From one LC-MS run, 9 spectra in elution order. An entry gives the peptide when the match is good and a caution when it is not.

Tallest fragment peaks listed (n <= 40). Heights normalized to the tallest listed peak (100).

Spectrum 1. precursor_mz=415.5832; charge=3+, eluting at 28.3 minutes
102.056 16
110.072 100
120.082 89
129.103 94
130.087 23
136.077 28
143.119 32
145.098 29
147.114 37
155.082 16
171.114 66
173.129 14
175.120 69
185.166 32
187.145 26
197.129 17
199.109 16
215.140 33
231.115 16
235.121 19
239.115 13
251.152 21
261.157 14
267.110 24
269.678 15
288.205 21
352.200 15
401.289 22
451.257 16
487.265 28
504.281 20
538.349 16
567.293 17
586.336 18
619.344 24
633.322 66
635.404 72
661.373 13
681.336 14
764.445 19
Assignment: KTLHEPHILR with an M+1 precursor, probability 99%
Backbone bonds with an ion: 7 of 9
Peak annotations: y1 = 175.12 | y2 = 288.21 | y3 = 401.29 | y4 = 538.35 | y4(2+) = 269.68 | y5 = 635.40 | y6 = 764.45 | y7(2+) = 451.26 | int TLH = 352.20 | Imm-E = 102.06 | Imm-H = 110.07

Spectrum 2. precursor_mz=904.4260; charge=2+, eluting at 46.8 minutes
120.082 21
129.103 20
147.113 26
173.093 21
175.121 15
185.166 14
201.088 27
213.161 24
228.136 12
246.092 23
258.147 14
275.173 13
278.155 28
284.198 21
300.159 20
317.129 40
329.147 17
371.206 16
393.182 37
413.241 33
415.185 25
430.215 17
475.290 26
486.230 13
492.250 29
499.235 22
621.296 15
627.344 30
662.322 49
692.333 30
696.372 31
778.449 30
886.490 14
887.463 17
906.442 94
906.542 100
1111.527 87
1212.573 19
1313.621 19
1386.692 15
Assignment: ATSSFTTPSAC(cam)PIDHSK with an M+1 precursor, probability 99%
Backbone bonds with an ion: 8 of 16
Peak annotations: y1 = 147.11 | y3 = 371.21 | y4 = 486.23 | y6 = 696.37 | y10 = 1111.53 | y11 = 1212.57 | y12 = 1313.62 | b2 = 173.09 | y1-H2O = 129.10 | b4-H2O = 329.15 | int TTP = 300.16 | Imm-F = 120.08

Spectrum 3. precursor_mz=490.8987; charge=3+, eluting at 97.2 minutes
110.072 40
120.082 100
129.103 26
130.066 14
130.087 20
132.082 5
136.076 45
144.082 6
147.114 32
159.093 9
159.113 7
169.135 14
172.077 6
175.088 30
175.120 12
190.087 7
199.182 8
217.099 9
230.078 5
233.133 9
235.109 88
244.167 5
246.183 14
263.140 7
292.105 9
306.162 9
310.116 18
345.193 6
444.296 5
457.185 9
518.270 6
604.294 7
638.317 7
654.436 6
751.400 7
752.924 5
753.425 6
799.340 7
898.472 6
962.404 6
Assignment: DFGDHFIDNYVK with an M+1 precursor, probability 99%
Backbone bonds with an ion: 7 of 11
Peak annotations: y1 = 147.11 | y2 = 246.18 | y5 = 638.32 | y6 = 751.40 | y7 = 898.47 | y8(2+) = 518.27 | y10(2+) = 604.29 | y1-H2O = 129.10 | y1-NH3 = 130.09 | a2 = 235.11 | int DN = 230.08 | int YV = 263.14 | int GDH = 310.12 | int FGDH = 457.19 | Imm-H = 110.07 | Imm-F = 120.08 | Imm-Y = 136.08

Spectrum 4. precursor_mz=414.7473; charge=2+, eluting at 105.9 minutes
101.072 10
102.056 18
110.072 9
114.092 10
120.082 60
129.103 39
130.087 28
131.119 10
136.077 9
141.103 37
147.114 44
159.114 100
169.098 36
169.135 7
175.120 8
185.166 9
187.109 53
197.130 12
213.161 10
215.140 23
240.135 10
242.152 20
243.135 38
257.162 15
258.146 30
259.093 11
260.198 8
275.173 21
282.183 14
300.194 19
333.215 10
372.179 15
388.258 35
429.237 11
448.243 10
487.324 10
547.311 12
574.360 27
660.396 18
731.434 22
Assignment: PAIVDSVK, probability 99%
Backbone bonds with an ion: 6 of 7
Peak annotations: y1 = 147.11 | y3 = 333.22 | y4 = 448.24 | y5 = 547.31 | y6 = 660.40 | y7 = 731.43 | b2 = 169.10 | b3 = 282.18 | y1-H2O = 129.10 | y1-NH3 = 130.09 | a2 = 141.10

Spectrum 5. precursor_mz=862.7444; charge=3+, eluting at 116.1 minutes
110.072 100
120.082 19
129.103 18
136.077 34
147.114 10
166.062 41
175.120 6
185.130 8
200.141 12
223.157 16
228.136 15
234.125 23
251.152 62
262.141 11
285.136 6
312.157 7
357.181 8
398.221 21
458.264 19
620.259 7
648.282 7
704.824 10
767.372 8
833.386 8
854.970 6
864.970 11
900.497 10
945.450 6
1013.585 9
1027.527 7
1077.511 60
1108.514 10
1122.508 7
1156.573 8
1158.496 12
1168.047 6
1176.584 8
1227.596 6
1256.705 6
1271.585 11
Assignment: IHFFEDVGYYHVPFTNC(cam)PVDK with an M+2 precursor, probability 99%
Backbone bonds with an ion: 11 of 20
Peak annotations: y1 = 147.11 | y2 = 262.14 | y4 = 458.26 | y7 = 833.39 | y9 = 1077.51 | y10 = 1176.58 | b2 = 251.15 | b3 = 398.22 | b8 = 945.45 | b9 = 1108.51 | b10 = 1271.59 | b11(2+) = 704.82 | y1-H2O = 129.10 | a2 = 223.16 | int HF = 285.14 | int PVD = 312.16 | Imm-H = 110.07 | Imm-F = 120.08 | Imm-Y = 136.08

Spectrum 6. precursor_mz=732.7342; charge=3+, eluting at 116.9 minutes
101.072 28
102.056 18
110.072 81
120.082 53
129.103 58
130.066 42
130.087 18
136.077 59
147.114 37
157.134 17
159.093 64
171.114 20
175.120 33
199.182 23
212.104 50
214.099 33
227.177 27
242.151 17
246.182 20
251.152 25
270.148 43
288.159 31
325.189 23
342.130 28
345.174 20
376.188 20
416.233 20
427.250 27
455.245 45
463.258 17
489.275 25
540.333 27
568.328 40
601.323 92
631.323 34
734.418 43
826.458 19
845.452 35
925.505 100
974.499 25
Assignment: SSIIANNGSIQALPNIPDEIK with an M+2 precursor, probability 55%
Peak annotations: y1 = 147.11 | y5 = 601.32 | y8 = 925.51 | y8(2+) = 463.26 | b3 = 288.16 | y1-H2O = 129.10 | y1-NH3 = 130.09 | b3-H2O = 270.15 | int LPN = 325.19 | int PDE = 342.13 | Imm-Q = 101.07 | Imm-E = 102.06

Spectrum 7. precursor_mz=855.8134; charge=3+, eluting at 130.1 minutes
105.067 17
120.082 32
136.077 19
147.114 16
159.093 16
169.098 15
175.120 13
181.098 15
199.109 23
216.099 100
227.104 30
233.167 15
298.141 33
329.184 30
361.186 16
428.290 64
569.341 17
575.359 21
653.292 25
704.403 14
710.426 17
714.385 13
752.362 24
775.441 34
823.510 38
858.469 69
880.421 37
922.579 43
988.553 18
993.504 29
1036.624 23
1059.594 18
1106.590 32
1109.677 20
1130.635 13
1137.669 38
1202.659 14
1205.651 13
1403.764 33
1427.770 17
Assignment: RPIELTLVNTPEAAANVAEFPALK with an M+1 precursor, probability 99%
Backbone bonds with an ion: 13 of 23
Peak annotations: y1 = 147.11 | y4 = 428.29 | y5 = 575.36 | y6 = 704.40 | y7 = 775.44 | y9 = 988.55 | y10 = 1059.59 | y11 = 1130.64 | y14 = 1427.77 | y14(2+) = 714.39 | b6 = 710.43 | b7 = 823.51 | b8 = 922.58 | b9 = 1036.62 | b10 = 1137.67 | b10(2+) = 569.34 | b3-H2O(2+) = 175.12 | a10 = 1109.68 | int PA = 169.10 | int TP-H2O = 181.10 | int TP = 199.11 | int NT = 216.10 | int PE = 227.10 | int PEA = 298.14 | Imm-F = 120.08

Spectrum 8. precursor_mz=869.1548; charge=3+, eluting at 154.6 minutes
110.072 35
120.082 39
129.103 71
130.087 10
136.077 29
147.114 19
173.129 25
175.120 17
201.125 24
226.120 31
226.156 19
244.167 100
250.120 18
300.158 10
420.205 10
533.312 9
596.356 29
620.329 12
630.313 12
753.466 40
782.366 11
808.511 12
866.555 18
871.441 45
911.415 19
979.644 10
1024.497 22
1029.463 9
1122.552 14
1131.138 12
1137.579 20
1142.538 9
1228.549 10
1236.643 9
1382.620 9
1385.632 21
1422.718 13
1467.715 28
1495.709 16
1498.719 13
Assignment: TNKPSIEYLAEELHLLPISPAIR with an M+1 precursor, probability 50% or TN(deam)KPSIEYLAEELHLLPISPAIR, probability 5%
Peak annotations (first sequence): y1 = 175.12 | y7 = 753.47 | y8 = 866.56 | y9 = 979.64 | y20(2+) = 1131.14 | Imm-H = 110.07 | Imm-Y = 136.08

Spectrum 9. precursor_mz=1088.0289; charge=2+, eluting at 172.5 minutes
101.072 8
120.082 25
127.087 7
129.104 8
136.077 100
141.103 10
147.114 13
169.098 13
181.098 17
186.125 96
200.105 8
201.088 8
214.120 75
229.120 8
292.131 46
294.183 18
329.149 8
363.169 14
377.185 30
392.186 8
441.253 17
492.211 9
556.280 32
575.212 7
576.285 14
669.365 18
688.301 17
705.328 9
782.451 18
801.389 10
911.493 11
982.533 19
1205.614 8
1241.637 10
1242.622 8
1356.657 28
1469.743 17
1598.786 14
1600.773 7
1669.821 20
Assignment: NVYQAEIDC(cam)VAELIDFFK with an M+1 precursor, probability 99%
Backbone bonds with an ion: 15 of 17
Peak annotations: y1 = 147.11 | y2 = 294.18 | y3 = 441.25 | y4 = 556.28 | y5 = 669.37 | y6 = 782.45 | y7 = 911.49 | y8 = 982.53 | y10 = 1241.64 | y11 = 1356.66 | y12 = 1469.74 | y13 = 1598.79 | y14 = 1669.82 | b2 = 214.12 | b3 = 377.19 | b5 = 576.29 | b6 = 705.33 | y1-H2O = 129.10 | b6-NH3 = 688.30 | b7-NH3 = 801.39 | b14-H2O = 1600.77 | a2 = 186.13 | int QA = 200.11 | int AE = 201.09 | int ID = 229.12 | int YQ = 292.13 | int QAE = 329.15 | int YQA = 363.17 | int YQAE = 492.21 | Imm-Q = 101.07 | Imm-F = 120.08 | Imm-Y = 136.08

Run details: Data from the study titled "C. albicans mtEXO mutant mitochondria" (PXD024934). Sample: Candida albicans. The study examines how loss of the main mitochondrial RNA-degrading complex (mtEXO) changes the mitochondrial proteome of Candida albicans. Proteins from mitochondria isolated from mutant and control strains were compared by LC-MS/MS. Recorded for this sample: material: isolated mitochondria; extract: FASP trypsin digest. Enzymatic digestion was performed using trypsin. The fragmentation method was HCD, and the measurements were made on LTQ Orbitrap Elite.